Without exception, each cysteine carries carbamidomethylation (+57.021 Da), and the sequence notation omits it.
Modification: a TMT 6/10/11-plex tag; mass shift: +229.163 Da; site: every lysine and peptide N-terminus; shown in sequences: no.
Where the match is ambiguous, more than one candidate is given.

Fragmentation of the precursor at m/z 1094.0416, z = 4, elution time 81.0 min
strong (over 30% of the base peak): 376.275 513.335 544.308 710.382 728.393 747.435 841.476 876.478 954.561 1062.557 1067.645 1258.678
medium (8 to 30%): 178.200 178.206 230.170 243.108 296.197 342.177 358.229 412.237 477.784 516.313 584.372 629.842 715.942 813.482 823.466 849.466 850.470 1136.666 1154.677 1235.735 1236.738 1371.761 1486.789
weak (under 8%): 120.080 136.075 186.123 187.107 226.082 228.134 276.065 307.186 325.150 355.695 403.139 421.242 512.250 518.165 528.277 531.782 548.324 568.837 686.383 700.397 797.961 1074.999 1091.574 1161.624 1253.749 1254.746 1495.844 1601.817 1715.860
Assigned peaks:
| m/z | ion |
|---|---|
| 376.28 | y1 +K |
| 513.34 | y2 +H |
| 584.37 | y3 +A |
| 747.44 | y4 +Y |
| 876.48 | y5 +E |
| 1062.56 | y6 +W |
| 531.78 | y6(2+) |
| 1161.62 | y7 +V |
| 1258.68 | y8 +P |
| 629.84 | y8(2+) |
| 1371.76 | y9 +L |
| 686.38 | y9(2+) |
| 1486.79 | y10 +D |
| 1601.82 | y11 +N(deam) |
| 1715.86 | y13 +GG |
| 1075.00 | y17(2+) |
| 358.23 | b2 +GA |
| 544.31 | b3 +W |
| 728.39 | b5 +PS |
| 841.48 | b6 +I |
| 954.56 | b7 +L |
| 1067.65 | b8 +L |
| 1154.68 | b9 +S |
| 1253.75 | b10 +V |
| 1495.84 | b12 +QN |
| 710.38 | b5-H2O |
| 823.47 | b6-H2O |
| 1136.67 | b9-H2O |
| 1235.74 | b10-H2O |
| 516.31 | a3 |
| 700.40 | a5 |
| 813.48 | a6 |
| 187.11 | int. SV |
| 228.13 | int. VQ |
| 243.11 | int. QN |
| 276.07 | int. DC |
| 342.18 | int. VQN |
| 403.14 | int. CGNA |
| 512.25 | int. PVWE |
| 136.08 | Imm-Y |
| 230.17 | tag ion |
| 1236.74 | b10-H2O M+1 |
| 1254.75 | b10 M+1 |
Proposed peptide: GAWPSILLSVQNVIDCGNAGSCEGGN(deam)DLPVWEYAHK (0.95)
PTMs: deamidation on N26
Elemental formula: C187[13C]8H296N48[15N]2O60S2
Calculated monoisotopic mass: 4372.1298 Da
Matched intensity: 83%
Cleavages seen: 22 of 35
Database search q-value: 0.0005
Source protein: Cathepsin Z (Ctsz, Q9WUU7)
Location: 113-148
Precursor neutral mass: 4372.137 Da

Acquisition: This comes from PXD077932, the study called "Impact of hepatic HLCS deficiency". The sample is from Mus musculus. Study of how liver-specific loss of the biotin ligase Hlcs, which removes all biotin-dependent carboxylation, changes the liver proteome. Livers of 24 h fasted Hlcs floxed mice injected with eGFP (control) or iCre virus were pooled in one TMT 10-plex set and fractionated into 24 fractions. Experimental condition: run type: fraction series; material: liver; genotype: Hlcs floxed; time: 24 h fasted; tmt mix: eGFP-injected control and iCre-injected Hlcs liver knockout; fraction: 11. The peptides result from digestion with trypsin. Fragmentation was carried out by HCD, with Orbitrap Fusion Lumos as the instrument.